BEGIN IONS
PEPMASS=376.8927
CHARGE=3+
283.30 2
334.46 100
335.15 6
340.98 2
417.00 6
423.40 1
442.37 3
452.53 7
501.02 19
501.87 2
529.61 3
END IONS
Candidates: {"AGVKWKNVAR": "90%"}
Molecular formula: C51H85N17O12; Matched intensity: 81%; Backbone bonds with an ion: 2 of 9; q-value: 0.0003; Source protein: DNA fragmentation factor subunit alpha (Dffa, O54786); Protein positions: 120-129; Species: Mus musculus; Neutral mass: 1127.656 Da; Residues the ladder does not order: V3-R10
Ion assignments: 334.46 (y(8)+++); 501.02 (y(8)++); 529.61 (y(9)++)

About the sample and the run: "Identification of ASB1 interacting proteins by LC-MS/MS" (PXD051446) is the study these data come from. Source species: Mus musculus. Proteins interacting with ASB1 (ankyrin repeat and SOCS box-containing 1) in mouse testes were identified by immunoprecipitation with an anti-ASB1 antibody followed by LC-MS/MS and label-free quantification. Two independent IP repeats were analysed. Conditions of this sample: material: testis; treatment: anti-ASB1 immunoprecipitation; extract: immunoprecipitate, in-gel tryptic digest. Protease for the digest: trypsin. Spectrometer: LTQ Orbitrap Velos. Fragment masses are of low resolution, good to about 0.5 m/z.